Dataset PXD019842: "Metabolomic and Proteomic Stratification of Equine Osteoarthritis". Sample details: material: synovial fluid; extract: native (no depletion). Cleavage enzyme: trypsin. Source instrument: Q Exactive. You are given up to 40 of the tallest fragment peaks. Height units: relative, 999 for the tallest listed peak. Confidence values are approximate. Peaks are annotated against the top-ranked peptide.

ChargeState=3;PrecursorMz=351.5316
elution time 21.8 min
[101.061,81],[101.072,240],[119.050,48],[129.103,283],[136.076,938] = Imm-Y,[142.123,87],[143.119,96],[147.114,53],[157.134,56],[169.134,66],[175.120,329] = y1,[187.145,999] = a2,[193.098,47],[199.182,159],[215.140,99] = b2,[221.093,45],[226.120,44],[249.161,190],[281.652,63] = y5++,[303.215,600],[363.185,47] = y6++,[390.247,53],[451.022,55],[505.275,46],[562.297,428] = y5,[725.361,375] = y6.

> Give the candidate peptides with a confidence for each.
  TLIYATNTR - highly likely, 95%

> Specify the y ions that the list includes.
y1, y5 and y6.